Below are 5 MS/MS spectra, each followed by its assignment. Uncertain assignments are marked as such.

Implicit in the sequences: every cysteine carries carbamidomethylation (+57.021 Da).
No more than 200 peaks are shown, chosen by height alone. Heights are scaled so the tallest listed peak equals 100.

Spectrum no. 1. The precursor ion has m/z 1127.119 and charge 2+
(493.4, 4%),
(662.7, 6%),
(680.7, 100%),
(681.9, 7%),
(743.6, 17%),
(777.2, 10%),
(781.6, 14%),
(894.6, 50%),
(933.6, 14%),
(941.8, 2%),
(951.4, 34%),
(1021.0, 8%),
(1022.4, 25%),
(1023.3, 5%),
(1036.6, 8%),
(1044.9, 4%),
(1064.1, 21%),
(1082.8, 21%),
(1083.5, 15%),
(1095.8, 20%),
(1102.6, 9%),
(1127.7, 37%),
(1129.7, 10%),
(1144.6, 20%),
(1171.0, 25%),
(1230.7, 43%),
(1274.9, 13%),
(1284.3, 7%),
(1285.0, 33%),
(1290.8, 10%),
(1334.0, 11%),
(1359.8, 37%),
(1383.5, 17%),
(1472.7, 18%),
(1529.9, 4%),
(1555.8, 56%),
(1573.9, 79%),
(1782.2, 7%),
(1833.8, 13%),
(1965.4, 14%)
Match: (+26.02)-MSVQPTVSLGGFEITPPVVLR (0.40)
Measured neutral mass: 2252.223 Da
Fragment matches: y6 = 680.7; b15 = 1573.9; b15-H2O = 1555.8; y8 = 894.6; b12 = 1230.7; b13 = 1359.8; b9-H2O = 951.4; y12 = 1285.0; y10 = 1171.0; b14 = 1472.7; b11 = 1083.5; y7 = 781.6; y17 = 1782.2; y6-H2O = 662.7; a9 = 941.8

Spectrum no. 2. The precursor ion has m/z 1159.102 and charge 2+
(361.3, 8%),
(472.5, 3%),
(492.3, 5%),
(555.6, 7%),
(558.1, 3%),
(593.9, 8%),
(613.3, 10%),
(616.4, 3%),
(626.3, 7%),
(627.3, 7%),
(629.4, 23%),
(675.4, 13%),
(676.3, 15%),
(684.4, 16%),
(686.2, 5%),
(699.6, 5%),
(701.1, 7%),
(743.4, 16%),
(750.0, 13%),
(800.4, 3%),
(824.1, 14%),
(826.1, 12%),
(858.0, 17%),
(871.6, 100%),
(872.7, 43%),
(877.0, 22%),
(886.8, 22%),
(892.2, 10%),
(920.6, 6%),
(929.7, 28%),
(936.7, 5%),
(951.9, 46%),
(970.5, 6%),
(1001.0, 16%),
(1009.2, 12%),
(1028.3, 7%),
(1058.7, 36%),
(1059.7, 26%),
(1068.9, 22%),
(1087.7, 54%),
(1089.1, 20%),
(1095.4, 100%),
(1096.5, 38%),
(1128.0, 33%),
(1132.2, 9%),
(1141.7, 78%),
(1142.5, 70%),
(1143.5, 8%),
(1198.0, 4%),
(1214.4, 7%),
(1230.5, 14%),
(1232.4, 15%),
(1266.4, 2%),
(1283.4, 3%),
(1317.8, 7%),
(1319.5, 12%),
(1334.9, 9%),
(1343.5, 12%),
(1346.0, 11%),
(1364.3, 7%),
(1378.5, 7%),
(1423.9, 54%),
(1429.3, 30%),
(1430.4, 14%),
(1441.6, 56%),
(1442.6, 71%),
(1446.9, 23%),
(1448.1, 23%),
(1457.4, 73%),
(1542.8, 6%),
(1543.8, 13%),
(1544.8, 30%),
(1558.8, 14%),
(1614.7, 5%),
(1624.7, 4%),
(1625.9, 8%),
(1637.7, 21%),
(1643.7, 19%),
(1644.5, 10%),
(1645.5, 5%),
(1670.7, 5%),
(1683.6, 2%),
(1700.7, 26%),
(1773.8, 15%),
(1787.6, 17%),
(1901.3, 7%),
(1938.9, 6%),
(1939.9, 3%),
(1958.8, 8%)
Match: ADIVM(+15.99)TQTPASVSEPVGGTVTIK (0.70)
Measured neutral mass: 2316.189 Da
Fragment matches: y9 = 871.6; y15 = 1441.6; y11 = 1087.7; y9 13C = 872.7; b14 = 1446.9; b14 13C = 1448.1; b6-H2O = 629.4; y18^2 = 886.8; b12 = 1230.5; y7 = 675.4; b15 = 1543.8; b16-NH3 = 1625.9; y3 = 361.3; y12^2 = 593.9; b13 = 1317.8; y16 = 1542.8; b20-H2O = 1938.9

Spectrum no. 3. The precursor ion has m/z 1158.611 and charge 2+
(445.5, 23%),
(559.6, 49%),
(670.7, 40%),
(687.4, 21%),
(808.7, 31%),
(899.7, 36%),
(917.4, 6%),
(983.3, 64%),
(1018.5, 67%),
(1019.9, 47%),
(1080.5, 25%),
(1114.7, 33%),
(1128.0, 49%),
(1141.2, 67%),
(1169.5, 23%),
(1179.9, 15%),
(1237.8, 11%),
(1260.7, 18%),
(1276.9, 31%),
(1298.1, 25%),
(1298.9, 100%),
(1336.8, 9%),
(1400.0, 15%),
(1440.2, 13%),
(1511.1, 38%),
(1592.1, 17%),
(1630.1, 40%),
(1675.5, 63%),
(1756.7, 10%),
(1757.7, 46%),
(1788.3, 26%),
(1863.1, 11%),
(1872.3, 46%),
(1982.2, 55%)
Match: (+42.01)-LLEIITTTIEETETQNQGIK (0.40)
Measured neutral mass: 2315.207 Da
Fragment matches: b11 = 1298.9; y9 = 1018.5; b17-H2O = 1982.2; y5 = 559.6; b16 = 1872.3; b14 = 1630.1; b13-H2O = 1511.1; a8 or y8-H2O = 899.7; b7-H2O = 808.7; y11 = 1276.9; y4 = 445.5; y6 = 687.4; y14 = 1592.1; b12 = 1400.0; y8 = 917.4

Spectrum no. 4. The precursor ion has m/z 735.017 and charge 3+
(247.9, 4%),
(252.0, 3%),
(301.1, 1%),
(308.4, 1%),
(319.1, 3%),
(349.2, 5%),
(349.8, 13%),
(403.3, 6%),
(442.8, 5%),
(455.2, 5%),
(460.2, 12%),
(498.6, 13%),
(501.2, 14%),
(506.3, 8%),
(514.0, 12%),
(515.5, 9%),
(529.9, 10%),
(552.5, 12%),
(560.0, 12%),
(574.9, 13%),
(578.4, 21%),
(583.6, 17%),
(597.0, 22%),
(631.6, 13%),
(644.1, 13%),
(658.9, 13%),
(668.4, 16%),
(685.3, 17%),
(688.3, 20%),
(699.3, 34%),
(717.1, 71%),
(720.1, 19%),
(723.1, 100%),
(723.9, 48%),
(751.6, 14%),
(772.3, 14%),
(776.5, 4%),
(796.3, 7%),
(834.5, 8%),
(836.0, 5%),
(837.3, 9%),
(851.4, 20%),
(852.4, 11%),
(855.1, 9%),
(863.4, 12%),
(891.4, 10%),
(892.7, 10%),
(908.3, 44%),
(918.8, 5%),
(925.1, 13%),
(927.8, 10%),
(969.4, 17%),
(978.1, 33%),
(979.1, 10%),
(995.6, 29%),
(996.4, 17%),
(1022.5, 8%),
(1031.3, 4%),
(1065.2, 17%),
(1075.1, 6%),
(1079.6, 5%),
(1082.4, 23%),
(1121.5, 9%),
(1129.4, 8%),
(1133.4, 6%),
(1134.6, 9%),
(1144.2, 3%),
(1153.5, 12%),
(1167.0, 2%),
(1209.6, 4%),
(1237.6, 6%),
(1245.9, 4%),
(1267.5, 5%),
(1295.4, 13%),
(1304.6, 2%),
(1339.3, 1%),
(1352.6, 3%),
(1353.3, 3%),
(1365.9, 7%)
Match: TKSE(+14.02)NGLEFTSSGSANTETTK (0.45); or TKSENGLE(+14.02)FTSSGSANTETTK (0.35); or TK(+14.02)SENGLEFTSSGSANTETTK (0.05)
Measured neutral mass: 2202.029 Da
Fragment matches (first sequence): y9 = 908.3; b19^2 = 978.1; y10 = 995.6; y11 = 1082.4; y8 = 851.4; b14^2 = 720.1; y10 13C = 996.4; b19-H2O^2 = 969.4; b12 = 1295.4; y10^2 = 498.6; b17^2 or y17-H2O^2 = 863.4; b4 = 460.2; y8 13C = 852.4; y9-NH3 = 891.4; b18^2 = 927.8; b10 = 1121.5; b18-H2O^2 = 918.8; y3 = 349.2; y2 = 247.9; b13 = 1352.6

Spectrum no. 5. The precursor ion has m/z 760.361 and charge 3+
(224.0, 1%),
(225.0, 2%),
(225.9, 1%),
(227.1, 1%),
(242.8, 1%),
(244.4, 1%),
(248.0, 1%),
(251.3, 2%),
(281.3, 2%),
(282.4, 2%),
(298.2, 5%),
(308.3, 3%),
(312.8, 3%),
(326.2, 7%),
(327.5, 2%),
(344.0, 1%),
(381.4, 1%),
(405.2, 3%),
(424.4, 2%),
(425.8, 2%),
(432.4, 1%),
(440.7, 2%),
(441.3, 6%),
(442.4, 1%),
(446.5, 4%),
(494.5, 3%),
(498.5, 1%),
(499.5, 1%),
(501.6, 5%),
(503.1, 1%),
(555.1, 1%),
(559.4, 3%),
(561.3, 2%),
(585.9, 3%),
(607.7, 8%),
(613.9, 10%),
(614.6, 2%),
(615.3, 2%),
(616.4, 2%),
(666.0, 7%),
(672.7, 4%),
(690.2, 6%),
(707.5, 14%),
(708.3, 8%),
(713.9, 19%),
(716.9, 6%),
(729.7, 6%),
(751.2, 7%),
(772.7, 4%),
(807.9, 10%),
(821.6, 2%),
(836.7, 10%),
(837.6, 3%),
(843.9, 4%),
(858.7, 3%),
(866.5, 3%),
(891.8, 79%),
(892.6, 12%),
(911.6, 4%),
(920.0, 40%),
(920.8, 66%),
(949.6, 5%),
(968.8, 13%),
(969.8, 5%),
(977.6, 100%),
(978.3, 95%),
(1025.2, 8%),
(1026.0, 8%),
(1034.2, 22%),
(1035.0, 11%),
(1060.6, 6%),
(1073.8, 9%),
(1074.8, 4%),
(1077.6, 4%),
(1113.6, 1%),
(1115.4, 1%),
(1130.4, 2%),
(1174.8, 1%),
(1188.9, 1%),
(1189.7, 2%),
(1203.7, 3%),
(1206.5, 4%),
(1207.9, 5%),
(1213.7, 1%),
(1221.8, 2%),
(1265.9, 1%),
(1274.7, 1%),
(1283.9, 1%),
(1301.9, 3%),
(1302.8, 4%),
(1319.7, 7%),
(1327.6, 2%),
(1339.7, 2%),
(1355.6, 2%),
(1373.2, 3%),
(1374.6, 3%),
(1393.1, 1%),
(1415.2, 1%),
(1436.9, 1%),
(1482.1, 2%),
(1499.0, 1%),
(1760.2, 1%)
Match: (+26.02)-DALDGPAAEAEPEHSFDGLRR (0.85)
Modifications: an acetaldehyde adduct on the N-terminus
Theoretical neutral mass: 2278.0614 Da
Intensity explained: 44%
Backbone bonds with an ion: 8 of 20
Measured neutral mass: 2278.061 Da
Fragment matches: y18^2 = 977.6; y16^2 = 891.8; y17^2 = 920.0; y19^2 = 1034.2; y12^2 = 707.5; y18-H2O^2 or y18-NH3^2 = 968.8; y14^2 = 807.9; y17^3 = 613.9; y10^2 or y17-H2O^3 = 607.7; y19-H2O^2 = 1025.2; b3 = 326.2; y20-H2O^2 = 1060.6; b4 = 441.3; y8^2 = 494.5; b3-H2O = 308.3; b9 = 866.5; y4^2 = 251.3; b4 13C = 442.4

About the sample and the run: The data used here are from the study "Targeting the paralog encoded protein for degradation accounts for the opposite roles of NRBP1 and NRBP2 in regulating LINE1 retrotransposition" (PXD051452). The sample was taken from Homo sapiens. Enzyme: trypsin. The fragment scans are low resolution (about ±0.5 m/z).